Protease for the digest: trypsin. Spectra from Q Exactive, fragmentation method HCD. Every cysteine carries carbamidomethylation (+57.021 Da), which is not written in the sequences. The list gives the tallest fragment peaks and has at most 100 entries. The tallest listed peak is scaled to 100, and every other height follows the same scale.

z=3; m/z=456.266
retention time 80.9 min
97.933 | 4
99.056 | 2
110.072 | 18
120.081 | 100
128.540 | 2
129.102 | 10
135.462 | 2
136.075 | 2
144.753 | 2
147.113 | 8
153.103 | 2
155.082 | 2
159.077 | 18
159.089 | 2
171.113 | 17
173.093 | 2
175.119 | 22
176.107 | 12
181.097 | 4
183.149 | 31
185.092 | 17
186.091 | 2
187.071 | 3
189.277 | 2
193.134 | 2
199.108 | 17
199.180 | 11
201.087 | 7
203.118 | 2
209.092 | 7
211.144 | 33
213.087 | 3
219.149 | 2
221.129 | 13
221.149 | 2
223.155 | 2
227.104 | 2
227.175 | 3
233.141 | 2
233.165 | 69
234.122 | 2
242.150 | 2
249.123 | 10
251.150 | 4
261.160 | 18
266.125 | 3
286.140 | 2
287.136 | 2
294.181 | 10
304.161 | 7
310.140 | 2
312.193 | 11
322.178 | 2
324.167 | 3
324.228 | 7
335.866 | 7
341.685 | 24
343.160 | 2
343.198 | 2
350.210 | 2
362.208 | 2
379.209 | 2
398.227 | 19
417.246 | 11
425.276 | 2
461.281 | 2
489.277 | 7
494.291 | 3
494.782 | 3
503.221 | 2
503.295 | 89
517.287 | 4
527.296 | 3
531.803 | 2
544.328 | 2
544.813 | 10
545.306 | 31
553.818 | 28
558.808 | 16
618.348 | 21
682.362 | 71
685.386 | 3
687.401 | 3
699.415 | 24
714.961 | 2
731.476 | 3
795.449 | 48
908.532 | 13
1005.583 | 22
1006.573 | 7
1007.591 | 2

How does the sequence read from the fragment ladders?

A precursor at m/z 456.266 with charge 3+ means a neutral mass of 1365.776 Da.

y-ion ladder, read starting at the C-terminus, from H2O plus a proton (19.018):
y1 175.119: +156.101 = R
y2 304.161: +129.042 = E
y3 417.246: +113.085 = L/I
y4 545.306: +128.060 = Q
y5 682.362: +137.056 = H
y6 795.449: +113.087 = L/I
y7 908.532: +113.083 = L/I
y8 1005.583: +97.051 = P
Difference between MH+ and the last y ion: 361.20 = a stretch of undetermined residues

In the b series, reading runs from the N-terminus and begins at a proton (1.007):
b2 261.160: +260.153 = possibly F + L/I
b3 362.208: +101.048 = T

So far the sequence reads [260.153]TPLLHQLER, with masses in place of the unread parts. L = Leu or Ile.

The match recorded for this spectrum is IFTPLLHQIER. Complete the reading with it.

Gap 260.153 -> IF (260.152)
Its calculated mass is 1365.777 Da, and the precursor gives 1365.776.

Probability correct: 99%
Interpreted peaks: immonium H = 110.072, immonium F = 120.081, internal-TP-CO = 171.113, y1 = 175.119, internal-TP-H2O = 181.097, internal-PL-CO = 183.149, internal-TP = 199.108, internal-LL-CO = 199.180, internal-PL = 211.144, internal-FT-CO = 221.129, internal-LH-CO = 223.155, internal-LL = 227.175, a2 = 233.165, internal-QI = 242.150, internal-FT = 249.123, internal-LH = 251.150, b2 = 261.160, internal-HQ = 266.125, y2-NH3 = 287.136, internal-TPL-H2O = 294.181, y2 = 304.161, internal-TPL = 312.193, internal-PLL = 324.228, y8^3 = 335.866, y5^2 = 341.685, b3 = 362.208, internal-LHQ = 379.209, y6^2 = 398.227, y3 = 417.246, internal-TPLL = 425.276, y8-H2O^2 = 494.291, y8-NH3^2 = 494.782, y8^2 = 503.295, y4-H2O = 527.296, y9-H2O^2 = 544.813, y4 = 545.306, y9^2 = 553.818, y10-H2O^2 = 618.348, y5 = 682.362, y6 = 795.449, y7 = 908.532, y8 = 1005.583